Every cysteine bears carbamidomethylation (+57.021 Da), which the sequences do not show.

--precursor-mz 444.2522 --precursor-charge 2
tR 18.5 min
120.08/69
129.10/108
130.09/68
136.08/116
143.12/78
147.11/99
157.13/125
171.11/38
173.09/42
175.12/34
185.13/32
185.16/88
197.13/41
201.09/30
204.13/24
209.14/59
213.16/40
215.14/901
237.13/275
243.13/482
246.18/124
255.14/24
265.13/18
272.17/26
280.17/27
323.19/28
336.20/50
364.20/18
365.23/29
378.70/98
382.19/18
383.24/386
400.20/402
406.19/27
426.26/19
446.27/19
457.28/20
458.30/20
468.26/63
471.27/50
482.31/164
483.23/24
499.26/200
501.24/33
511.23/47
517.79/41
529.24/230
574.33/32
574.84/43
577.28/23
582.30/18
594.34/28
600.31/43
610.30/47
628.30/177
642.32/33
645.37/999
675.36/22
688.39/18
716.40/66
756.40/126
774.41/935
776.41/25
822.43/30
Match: IEYVHVK
Est. probability: 99%
Formula: C42H66N10O11
Calculated mass: 886.4913 Da
Explained intensity: 78%
Bonds covered: 6 of 6
Protein match: Casein kinase I isoform alpha (kin-19, P42168)
Residues: 123-129
Measured neutral mass: 886.490 Da
Order not fixed by the main ion series: none
Matched peaks:
ion	m/z
y1-18	129.10
y1-17	130.09
immonium Y	136.08
y1	147.11
internal VH-28	209.14
a2	215.14
internal VH	237.13
b2	243.13
y2	246.18
y5^2	323.19
internal VHV	336.20
y3-18	365.23
y6-18^2	378.70
y3	383.24
internal YVH	400.20
b3	406.19
y4	482.31
internal YVHV	499.26
internal EYVH	529.24
b5	642.32
y5	645.37
y6-18	756.40
y6	774.41

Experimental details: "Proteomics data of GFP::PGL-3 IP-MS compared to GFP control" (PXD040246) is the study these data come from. Sample: Caenorhabditis elegans. The sample: material: embryos; treatment: heat stress (26 °C); extract: GFP-Trap immunoprecipitation. Protease used: trypsin. Recorded with HCD fragmentation (instrument: Orbitrap Exploris 480).